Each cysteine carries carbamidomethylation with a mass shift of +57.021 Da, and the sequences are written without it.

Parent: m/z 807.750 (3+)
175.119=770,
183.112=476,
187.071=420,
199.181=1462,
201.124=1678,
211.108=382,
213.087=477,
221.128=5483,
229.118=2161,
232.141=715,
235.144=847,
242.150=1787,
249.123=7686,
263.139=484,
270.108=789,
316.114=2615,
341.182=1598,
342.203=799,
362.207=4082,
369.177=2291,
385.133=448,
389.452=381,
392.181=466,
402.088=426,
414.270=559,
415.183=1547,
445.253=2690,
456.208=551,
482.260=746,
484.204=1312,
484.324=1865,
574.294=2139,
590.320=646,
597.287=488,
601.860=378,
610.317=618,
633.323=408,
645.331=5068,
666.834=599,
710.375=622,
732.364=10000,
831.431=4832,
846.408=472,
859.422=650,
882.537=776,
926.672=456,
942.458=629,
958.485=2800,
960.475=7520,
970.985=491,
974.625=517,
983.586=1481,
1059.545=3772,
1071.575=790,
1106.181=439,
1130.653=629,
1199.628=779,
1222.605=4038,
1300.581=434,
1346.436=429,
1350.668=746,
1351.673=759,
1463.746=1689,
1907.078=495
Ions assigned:
y7: 732.364
b2: 249.123
y9: 960.475
a2: 221.128
y6: 645.331
y8: 831.431
b3: 362.207
y11: 1222.605
y10: 1059.545
b9: 958.485
y4: 445.253
internal PDGV: 369.177
internal ID: 229.118
y5: 574.294
internal IQ: 242.150
y13: 1463.746
internal ID-28: 201.124
internal YV-28: 235.144
internal IID: 342.203
b10: 1071.575
internal PDG: 270.108
b11: 1199.628
y1: 175.119
y12 M+1: 1351.673
internal PDGVI: 482.260
y12: 1350.668
y2: 232.141
b8: 859.422
b5: 590.320
y9-18: 942.458
internal PDGVIQ: 610.317
y12-18^2: 666.834
internal YV: 263.139
internal DP: 213.087
internal YVE: 392.181
internal DPDG: 385.133
First choice: TFIIDPDGVIQYVEVSAENVGR
Assignment confidence: 0.99
Close rivals: n/a
Calculated monoisotopic mass: 2420.2224 Da | Cleavages seen: 16 of 21 | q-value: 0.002 | Protein: Alkyl hydroperoxide reductase C (Cthe_1965, A3DGV4) | Species: Acetivibrio thermocellus | Observed mass: 2420.228 Da | Residues whose order the peaks leave open: T1-F2, I4-D5, P6-G8, N19-V20

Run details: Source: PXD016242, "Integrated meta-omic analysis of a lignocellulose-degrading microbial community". The sample: organism: SEM1b microbial consortium (Ruminiclostridium thermocellum, Coprothermobacter proteolyticus, Methanothermobacter thermautotrophicus and others); material: cells from culture; medium: spruce cellulose medium; time: 13 h. The proteins underwent trypsin digestion. Acquisition: HCD on Q Exactive.